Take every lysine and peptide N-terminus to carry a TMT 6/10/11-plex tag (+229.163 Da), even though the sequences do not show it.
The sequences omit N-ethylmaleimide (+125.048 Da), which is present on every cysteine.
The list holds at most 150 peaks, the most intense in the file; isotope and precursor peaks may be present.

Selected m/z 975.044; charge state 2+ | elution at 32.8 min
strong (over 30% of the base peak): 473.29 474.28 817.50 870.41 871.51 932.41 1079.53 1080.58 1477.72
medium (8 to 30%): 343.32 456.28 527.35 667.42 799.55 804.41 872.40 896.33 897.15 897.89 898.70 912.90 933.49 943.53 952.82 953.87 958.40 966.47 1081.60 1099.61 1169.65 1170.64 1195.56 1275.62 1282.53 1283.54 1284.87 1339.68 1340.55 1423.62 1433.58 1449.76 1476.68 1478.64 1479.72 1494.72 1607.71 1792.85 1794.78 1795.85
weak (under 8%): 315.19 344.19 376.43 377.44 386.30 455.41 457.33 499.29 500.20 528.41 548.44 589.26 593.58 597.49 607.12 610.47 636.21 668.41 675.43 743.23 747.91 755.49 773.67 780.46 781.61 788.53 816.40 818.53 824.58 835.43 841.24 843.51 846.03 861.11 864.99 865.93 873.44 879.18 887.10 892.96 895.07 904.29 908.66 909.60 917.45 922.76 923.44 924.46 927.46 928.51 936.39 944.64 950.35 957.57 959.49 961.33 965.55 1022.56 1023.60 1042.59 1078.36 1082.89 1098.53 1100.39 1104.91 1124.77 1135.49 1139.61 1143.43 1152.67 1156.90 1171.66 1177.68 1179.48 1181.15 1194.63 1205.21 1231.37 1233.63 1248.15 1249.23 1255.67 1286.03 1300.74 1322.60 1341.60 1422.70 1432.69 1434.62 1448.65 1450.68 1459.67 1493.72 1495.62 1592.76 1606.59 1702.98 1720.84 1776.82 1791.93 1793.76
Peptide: IIACDGGGGALGHPK
Conf.: near certain
Elemental formula: C80[13C]8H143N21[15N]2O24S
Calculated monoisotopic mass: 1948.0606 Da
Matched intensity: 32%
Bond coverage: 12 of 14
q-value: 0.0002
Residues the ladder does not order: P14-K15
Peak identities: 473.29 y2 | 610.47 y3 | 667.42 y4 | 780.46 y5 | 965.55 y8 | 1022.56 y9 | 1079.53 y10 | 1194.63 y11 | 1422.70 y12 | 1493.72 y13 | 804.41 y14^2 | 343.32 b1 | 456.28 b2 | 527.35 b3 | 755.49 b4 | 870.41 b5 | 927.46 b6 | 1098.53 b9 | 1169.65 b10 | 1282.53 b11 | 1339.68 b12 | 1476.68 b13 | 1080.58 b9-H2O | 315.19 a1 | 499.29 a3 | 668.41 y4 iso1 | 1081.60 b9-H2O iso1

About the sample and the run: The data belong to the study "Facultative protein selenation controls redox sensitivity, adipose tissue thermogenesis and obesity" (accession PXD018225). The sample was prepared from Mus musculus. Peptides were produced with trypsin as the protease. Acquisition details: instrument LTQ Orbitrap Velos, fragmentation CID. Fragment m/z values are accurate only to about 0.5.